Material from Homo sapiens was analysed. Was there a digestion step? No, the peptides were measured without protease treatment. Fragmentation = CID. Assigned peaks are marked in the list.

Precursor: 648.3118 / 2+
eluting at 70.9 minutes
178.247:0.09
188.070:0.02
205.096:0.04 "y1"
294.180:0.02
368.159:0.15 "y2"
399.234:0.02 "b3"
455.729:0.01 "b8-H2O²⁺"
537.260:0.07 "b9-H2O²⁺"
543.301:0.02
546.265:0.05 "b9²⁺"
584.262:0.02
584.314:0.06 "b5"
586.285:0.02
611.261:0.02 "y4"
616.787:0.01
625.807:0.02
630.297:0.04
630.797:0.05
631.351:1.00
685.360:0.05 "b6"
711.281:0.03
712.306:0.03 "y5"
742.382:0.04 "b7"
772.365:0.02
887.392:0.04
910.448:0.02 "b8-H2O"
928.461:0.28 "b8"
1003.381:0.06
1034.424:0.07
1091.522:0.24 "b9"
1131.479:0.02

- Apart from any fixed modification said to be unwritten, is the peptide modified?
  None to report.

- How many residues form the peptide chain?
  Peptide length = 10 residues.

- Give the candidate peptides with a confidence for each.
  RELGQTGWYW (firm, 99%)
Probable second peptide in the scan: VYM(ox)DWYEKF (2+), giving y2 294.18, y4 586.29, b5 711.28, y5 772.37, y6 887.39, b7 1003.38, y7 1034.42, b8 1131.48